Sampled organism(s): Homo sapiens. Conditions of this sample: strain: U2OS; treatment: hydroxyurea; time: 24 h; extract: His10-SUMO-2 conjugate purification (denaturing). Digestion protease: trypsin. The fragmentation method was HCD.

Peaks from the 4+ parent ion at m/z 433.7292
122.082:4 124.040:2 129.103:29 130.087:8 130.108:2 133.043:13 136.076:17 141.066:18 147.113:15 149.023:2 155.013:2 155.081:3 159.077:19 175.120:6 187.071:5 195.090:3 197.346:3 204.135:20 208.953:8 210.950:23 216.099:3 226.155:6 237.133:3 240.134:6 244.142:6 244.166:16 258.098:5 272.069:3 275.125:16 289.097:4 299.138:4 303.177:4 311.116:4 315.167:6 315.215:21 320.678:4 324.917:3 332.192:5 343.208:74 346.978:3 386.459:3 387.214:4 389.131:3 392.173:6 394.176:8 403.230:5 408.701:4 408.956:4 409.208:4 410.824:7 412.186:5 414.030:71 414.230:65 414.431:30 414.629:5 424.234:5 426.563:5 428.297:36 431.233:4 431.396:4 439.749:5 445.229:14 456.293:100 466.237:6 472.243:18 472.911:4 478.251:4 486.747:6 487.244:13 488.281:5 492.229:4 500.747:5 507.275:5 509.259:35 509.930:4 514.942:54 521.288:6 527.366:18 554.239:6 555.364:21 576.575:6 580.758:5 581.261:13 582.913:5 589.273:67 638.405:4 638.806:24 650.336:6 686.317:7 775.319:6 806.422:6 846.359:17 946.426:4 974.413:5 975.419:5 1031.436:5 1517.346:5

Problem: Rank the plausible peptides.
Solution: {"RSVIVC[+57.0215]QSRNEAQGK": 0.99}

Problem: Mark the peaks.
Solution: y1-H2O at 129.103 | y1-NH3 at 130.087 | y1-H2O isotope at 130.108 | imm(C(cam)) at 133.043 | y1 at 147.113 | y2 at 204.135 | b2 at 244.142 | y3-NH3 at 315.167 | a3 at 315.215 | y3 at 332.192 | b3 at 343.208 | y4 at 403.230 | a4 at 428.297 | y8^2+ at 445.229 | b4 at 456.293 | y9-NH3^2+ at 500.747 | y9^2+ at 509.259 | a5 at 527.366 | b5 at 555.364 | y10-NH3^2+ at 580.758 | y10^2+ at 589.273 | y11^2+ at 638.806

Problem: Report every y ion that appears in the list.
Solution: y1, y2, y3, y4, y8, y9, y10 and y11.